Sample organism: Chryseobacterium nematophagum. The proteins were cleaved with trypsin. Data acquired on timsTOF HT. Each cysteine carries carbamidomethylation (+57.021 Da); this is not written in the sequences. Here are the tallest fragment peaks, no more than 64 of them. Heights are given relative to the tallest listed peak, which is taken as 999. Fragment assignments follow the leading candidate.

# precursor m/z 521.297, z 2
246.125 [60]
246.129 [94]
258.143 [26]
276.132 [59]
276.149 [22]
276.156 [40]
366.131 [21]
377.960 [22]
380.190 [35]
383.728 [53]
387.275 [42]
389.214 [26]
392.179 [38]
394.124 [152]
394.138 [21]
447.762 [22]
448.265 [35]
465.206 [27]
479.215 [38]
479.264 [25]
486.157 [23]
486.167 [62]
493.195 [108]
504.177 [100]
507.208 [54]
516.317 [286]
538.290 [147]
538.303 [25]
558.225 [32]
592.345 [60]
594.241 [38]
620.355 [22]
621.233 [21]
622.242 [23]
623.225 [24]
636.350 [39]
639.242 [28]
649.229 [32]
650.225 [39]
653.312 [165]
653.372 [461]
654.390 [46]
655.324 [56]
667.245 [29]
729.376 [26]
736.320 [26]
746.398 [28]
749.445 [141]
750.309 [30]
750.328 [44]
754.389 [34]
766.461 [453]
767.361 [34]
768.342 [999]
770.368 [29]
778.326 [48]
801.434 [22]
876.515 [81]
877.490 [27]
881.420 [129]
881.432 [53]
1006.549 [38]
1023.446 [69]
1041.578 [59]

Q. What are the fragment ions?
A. y3 +VIR = 387.275, y4 +E = 516.317, y5 +H = 653.372, y6 +L = 766.461, y6++ = 383.728, y7++ +Q = 447.762, b2 +FQ = 276.132, b3 +L = 389.214, b5 +HE = 655.324, b6 +V = 754.389, y5-NH3 = 636.350, y6-NH3 = 749.445, y7-H2O = 876.515, y7-NH3 = 877.490, parent = 1041.578, internal-LHE = 380.190, internal-LHEV = 479.264

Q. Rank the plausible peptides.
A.
  FQLHEVIR | 0.99

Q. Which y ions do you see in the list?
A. y3, y4, y5, y6 and y7.